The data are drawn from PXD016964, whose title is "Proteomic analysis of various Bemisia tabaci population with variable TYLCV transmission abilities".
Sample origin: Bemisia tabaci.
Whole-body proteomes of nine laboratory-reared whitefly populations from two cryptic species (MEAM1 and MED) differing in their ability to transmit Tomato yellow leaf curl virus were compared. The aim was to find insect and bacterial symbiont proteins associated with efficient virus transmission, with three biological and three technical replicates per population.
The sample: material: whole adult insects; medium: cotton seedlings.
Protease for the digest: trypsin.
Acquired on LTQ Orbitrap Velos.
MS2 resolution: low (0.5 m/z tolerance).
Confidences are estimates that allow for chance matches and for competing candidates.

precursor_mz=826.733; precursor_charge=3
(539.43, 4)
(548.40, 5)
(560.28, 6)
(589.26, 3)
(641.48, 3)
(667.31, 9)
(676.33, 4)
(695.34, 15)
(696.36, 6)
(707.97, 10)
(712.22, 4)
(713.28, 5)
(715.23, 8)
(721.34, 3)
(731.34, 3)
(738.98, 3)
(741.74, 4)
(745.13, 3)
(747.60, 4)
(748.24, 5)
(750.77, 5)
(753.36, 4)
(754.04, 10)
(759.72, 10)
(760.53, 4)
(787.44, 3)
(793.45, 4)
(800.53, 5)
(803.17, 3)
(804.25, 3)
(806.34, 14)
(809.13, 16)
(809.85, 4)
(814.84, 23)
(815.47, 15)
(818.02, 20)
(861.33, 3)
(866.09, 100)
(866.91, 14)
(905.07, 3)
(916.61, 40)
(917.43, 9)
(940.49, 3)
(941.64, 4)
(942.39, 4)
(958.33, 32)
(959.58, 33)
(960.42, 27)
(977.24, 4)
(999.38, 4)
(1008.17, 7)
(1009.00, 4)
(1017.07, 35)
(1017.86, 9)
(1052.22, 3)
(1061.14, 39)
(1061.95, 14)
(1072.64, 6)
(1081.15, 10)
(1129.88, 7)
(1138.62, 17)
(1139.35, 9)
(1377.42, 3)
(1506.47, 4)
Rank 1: TTDQNSTPDASLQSNATSTASRPK - probable
Mods: none
Intensity explained: 37%
Cleavages seen: 6 of 23
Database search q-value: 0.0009
Protein: Cytoplasmic dynein 1 intermediate chain (BEMITA_LOCUS14232, A0A9P0AP62)
Order not fixed by the main ion series: P8-K24
Ion assignments: 731.34 (b7-NH3), 748.24 (b7), 759.72 (y22^3+ or y15^2+), 866.09 (y17^2+), 916.61 (y18^2+), 942.39 (b9-H2O), 959.58 (y19^2+), 1017.07 (y20^2+), 1081.15 (y21^2+), 1138.62 (y22^2+)